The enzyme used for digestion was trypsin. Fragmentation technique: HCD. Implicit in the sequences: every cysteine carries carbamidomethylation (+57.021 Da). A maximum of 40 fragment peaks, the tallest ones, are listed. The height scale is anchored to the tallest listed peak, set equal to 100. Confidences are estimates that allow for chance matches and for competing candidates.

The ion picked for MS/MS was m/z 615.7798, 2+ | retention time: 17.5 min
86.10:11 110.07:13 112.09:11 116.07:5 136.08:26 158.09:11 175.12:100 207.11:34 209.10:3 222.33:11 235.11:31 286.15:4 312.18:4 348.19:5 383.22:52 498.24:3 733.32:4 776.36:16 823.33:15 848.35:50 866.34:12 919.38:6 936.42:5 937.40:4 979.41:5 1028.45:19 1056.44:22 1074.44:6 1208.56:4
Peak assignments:
y1: 175.12
y3: 383.22
b7: 848.35
a2: 207.11
b2: 235.11
Imm-Y: 136.08
b9: 1056.44
a9: 1028.45
Imm-H: 110.07
y7-NH3: 866.34
Imm-R-NH3: 112.09
Imm-L/I: 86.10
y1-NH3: 158.09
b8: 919.38
b3: 348.19
y2: 312.18
b6: 733.32
y4: 498.24
int AH: 209.10
Sequence: AYLYAEDAHR, carrying a sodium ion in place of a proton (+21.982 Da) at an undetermined site (prob. 0.90)